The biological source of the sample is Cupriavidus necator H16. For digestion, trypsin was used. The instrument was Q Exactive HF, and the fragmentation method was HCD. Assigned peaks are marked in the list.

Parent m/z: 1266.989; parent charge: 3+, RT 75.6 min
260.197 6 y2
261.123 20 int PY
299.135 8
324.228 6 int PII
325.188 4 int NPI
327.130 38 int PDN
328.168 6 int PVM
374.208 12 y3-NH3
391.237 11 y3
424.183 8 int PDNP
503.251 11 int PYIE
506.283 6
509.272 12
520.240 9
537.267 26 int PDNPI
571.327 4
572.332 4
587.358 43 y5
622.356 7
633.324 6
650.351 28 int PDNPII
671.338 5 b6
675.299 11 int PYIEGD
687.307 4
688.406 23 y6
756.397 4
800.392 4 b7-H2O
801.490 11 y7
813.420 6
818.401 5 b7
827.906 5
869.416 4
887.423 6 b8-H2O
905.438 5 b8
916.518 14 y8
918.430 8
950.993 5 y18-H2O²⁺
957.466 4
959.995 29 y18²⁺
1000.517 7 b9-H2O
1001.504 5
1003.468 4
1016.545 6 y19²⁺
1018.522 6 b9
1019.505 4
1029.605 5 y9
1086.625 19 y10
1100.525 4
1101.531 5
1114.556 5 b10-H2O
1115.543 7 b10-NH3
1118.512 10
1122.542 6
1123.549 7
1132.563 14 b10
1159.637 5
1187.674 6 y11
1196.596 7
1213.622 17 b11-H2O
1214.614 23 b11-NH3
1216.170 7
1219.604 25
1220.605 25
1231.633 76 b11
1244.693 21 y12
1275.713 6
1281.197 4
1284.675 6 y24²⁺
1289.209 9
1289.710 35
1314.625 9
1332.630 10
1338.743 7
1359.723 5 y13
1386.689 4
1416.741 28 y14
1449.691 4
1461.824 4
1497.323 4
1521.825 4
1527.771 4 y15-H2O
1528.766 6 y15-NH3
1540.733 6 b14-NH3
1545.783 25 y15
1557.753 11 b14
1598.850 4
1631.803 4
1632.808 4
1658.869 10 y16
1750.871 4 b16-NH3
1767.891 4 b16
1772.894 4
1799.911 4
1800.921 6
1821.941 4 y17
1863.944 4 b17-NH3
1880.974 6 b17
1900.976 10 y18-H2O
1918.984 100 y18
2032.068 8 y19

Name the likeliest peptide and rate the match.
#1 ITVNQDFSLNVPDNPIIPYIEGDGTGLDITPVMIK (very strong, 99%)

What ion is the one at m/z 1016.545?
The peak at m/z 1016.545 comes from y19²⁺, that is, the last 19 residues (IPYIEGDGTGLDITPVMIK), charge 2+.

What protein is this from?
Isocitrate dehydrogenase [NADP] (icd1, Q0K790), residues 13 to 47.

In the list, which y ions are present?
y2, y3, y5, y6, y7, y8, y9, y10, y11, y12, y13, y14, y15, y16, y17, y18, y19 and y24.